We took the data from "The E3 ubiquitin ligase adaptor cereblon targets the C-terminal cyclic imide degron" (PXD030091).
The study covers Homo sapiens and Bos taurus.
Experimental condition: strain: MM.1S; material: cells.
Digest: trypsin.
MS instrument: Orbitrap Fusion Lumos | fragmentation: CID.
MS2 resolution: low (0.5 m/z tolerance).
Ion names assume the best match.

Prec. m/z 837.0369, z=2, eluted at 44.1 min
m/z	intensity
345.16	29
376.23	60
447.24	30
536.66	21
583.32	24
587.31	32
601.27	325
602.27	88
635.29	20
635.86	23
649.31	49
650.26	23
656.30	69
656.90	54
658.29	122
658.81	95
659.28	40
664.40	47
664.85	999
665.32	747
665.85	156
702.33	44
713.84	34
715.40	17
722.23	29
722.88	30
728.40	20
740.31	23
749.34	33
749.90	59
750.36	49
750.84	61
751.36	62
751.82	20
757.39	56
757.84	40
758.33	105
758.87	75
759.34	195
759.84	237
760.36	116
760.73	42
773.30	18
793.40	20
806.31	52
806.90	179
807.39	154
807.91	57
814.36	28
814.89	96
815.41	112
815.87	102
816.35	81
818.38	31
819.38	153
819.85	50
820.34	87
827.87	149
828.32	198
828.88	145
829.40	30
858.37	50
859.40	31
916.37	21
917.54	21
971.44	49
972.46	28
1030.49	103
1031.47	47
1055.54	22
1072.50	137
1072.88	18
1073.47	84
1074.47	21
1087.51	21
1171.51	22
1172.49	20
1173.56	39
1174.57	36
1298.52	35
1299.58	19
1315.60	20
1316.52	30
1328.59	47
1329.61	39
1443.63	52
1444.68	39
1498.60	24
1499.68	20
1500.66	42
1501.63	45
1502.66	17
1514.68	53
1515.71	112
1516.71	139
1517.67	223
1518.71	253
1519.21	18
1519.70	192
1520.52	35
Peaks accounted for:
376.23: y1
447.24: y2
601.27: y4
757.39: y5
858.37: y6
971.44: y7
664.85: y8++
345.16: b1
702.33: b2
815.41: b3
916.37: b4
1072.50: b5
740.31: y5-NH3
1055.54: b5-NH3
827.87: parent-H2O++
602.27: y4 isotope
859.40: y6 isotope
972.46: y7 isotope
Putative peptide: (tmt)-DK(tmt)ITRPGAK(tmt) (99%)
Mods: a TMT 6/10/11-plex tag on the N-terminus, a TMT 6/10/11-plex tag on K2 and a TMT 6/10/11-plex tag on K9 | Monoisotopic mass: 1672.0604 Da | Share of listed intensity explained: 27% | Backbone bonds with an ion: 7 of 8 | Order not shown by the fragments: P6-G7